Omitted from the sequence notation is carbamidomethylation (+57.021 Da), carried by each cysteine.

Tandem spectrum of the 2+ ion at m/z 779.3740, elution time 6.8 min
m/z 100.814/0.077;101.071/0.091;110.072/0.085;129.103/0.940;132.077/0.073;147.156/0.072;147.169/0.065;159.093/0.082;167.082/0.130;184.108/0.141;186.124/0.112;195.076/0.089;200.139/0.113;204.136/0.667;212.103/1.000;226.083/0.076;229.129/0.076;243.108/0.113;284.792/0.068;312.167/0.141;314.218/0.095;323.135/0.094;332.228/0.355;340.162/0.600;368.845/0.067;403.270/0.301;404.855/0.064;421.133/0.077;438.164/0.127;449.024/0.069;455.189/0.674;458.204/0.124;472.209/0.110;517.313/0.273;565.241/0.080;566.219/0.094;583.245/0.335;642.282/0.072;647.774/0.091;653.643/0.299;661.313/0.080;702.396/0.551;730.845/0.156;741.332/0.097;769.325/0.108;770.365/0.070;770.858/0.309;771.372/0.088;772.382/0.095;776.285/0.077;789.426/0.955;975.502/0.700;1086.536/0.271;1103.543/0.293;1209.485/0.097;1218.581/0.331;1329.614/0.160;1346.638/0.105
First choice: PNQDQWSGQNAKGK
Reliability: near certain
Modified residues: none
Formula: C65H100N22O23
Precursor mass error: +0.2 ppm
Explained intensity: 85%
Backbone bonds with an ion: 11 of 13
From protein: Semenogelin-2 (SEMG2, Q02383)
Location: 513-526
Neutral mass: 1556.733 Da
Residues whose order the peaks leave open: G8-Q9, G13-K14
Identified fragments: 212.103 b2, 789.426 y8, 129.103 y1-H2O, 975.502 y9, 455.189 b4, 204.136 y2, 340.162 b3, 702.396 y7, 332.228 y3, 583.245 b5, 1218.581 y11, 770.858 precursor-NH3++, 403.270 y4, 1103.543 y10, 517.313 y5, 1086.536 y10-NH3, 1329.614 y12-NH3, 730.845 y13++, 184.108 a2, 312.167 a3, 438.164 b4-NH3, 200.139 int(AK), 243.108 int(NQ), 186.124 y2-H2O, 769.325 b6, 1346.638 y12, 1209.485 b11-NH3, 741.332 a6, 314.218 y3-H2O, 772.382 y8-NH3, 566.219 b5-NH3, 323.135 b3-NH3, 101.071 imm Q, 195.076 b2-NH3, 159.093 imm W, 565.241 b5-H2O, 770.365 precursor-H2O++

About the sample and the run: The sample was taken from Homo sapiens. Experimental condition: material: ejaculated spermatozoa. MS2 fragmentation method: HCD.